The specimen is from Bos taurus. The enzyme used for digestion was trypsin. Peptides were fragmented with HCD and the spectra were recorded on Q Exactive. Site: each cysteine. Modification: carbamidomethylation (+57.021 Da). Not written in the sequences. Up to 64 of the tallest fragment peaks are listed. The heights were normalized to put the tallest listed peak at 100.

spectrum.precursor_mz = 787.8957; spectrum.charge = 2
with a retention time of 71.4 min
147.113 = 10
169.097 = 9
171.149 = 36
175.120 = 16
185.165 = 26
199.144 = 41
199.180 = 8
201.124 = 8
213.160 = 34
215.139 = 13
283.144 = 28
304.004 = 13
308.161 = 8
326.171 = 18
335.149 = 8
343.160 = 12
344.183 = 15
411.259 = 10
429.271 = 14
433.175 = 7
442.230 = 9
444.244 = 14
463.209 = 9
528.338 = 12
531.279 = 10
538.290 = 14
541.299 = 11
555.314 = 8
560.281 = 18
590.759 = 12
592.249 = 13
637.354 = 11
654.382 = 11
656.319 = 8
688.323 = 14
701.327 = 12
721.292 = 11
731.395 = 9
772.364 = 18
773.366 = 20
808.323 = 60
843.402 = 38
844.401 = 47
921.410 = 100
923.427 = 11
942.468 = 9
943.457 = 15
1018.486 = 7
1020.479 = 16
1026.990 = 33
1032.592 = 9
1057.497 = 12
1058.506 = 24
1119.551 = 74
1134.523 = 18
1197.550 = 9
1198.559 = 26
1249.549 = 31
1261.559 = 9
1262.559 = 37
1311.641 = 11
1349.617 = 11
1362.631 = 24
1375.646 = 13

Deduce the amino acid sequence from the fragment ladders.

Precursor record: m/z 787.8957 | charge 2+ | neutral mass 1573.777 Da.

Series: y; read from: C-terminus; start: water plus a proton (19.018):
y1 175.120: +156.102 = R
y2 335.149: +160.029 = C(+57.02)
y3 463.209: +128.060 = Q
y4 592.249: +129.040 = E
y5 721.292: +129.043 = E
y6 808.323: +87.031 = S
y7 921.410: +113.087 = L/I
y8 1020.479: +99.069 = V
y9 1134.523: +114.044 = N
y10 1249.549: +115.026 = D
y11 1362.631: +113.082 = L/I
Last y -> MH+ (whole peptide): 212.15 = a gap (could be L/I + V, in either order)

Series: b; read from: N-terminus; start: a proton (1.007):
b2 213.160: +212.153 = a gap (could be L/I + V, in either order)
b 555.314: +342.154 = an unassigned stretch
b 654.382: +99.068 = V

Result: [212.153 Da]LDNVLSEEQCR, incomplete where a mass is shown. Each L may be isoleucine.

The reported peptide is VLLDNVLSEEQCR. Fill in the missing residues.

212.153 = VL (calculated 212.152)
Calculated mass 1573.777 Da; observed 1573.777 Da.

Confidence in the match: 0.99
Ion assignments: y7 921.410, y6 808.323, b2 213.160, y10 1249.549, a2 185.165, y11 1362.631, y9 1134.523, y8 1020.479, y1 175.120, b5-NH3 538.290, y4 592.249, internal LDN 343.160, b6-NH3 637.354, y5 721.292, b6 654.382, y3 463.209, internal LDNV 442.230, y2 335.149, b5 555.314
Apparently also in the isolation window: VVIGM[+15.9949]DVAASEFYR (2+), giving b2 199.144, y5 701.327, y6 772.364, y7 843.402, y8 942.468, y9 1057.497, y11 1261.559